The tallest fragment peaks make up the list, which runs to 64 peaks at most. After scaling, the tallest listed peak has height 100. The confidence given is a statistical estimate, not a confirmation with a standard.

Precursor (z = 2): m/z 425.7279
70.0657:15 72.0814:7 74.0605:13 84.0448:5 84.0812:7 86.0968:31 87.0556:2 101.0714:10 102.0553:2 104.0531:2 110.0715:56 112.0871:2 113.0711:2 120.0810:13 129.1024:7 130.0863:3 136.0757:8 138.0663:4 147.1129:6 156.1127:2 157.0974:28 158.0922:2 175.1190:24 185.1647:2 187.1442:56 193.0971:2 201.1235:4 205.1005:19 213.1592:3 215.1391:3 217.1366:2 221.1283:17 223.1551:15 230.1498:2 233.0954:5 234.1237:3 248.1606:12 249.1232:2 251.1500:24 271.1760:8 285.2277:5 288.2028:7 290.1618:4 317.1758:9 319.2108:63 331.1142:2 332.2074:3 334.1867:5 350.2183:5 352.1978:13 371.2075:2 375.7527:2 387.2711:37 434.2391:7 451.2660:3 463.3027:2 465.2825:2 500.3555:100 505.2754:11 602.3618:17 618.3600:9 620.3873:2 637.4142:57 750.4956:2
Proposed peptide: TMIAWTK, probability 0.90
Modified residues: none
Precursor mass error: -0.7 ppm
Bond coverage: 5 of 6
From protein: Titin (A0A5K4F423)
Protein's organism: Schistosoma mansoni
Observed mass: 849.441 Da
Order not shown by the fragments: T1-M2
Identified fragments: y1 +K 147.1129 | y2 +T 248.1606 | y3 +W 434.2391 | y4 +A 505.2754 | y5 +I 618.3600 | b2 +TM 233.0954 | y1-H2O 129.1024 | y1-NH3 130.0863 | y2-H2O 230.1498 | a1 74.0605 | a2 205.1005 | imm(K-NH3) 84.0812 | imm(L/I) 86.0968 | imm(M) 104.0531

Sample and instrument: Organism of origin: Schistosoma mansoni. Adult worms perfused from mice at 45 days, fixed in RNAlater, microdissected; sonicated, RapiGest denaturation, reduction/alkylation, trypsin digestion; nano-LC-MS/MS DDA on Q Exactive HF, Orbitrap Fusion (CID/HCD) or Q Exactive (geLC). Sample details: material: esophageal fragment; time: adult, 45 days after mouse infection. The protease here was trypsin.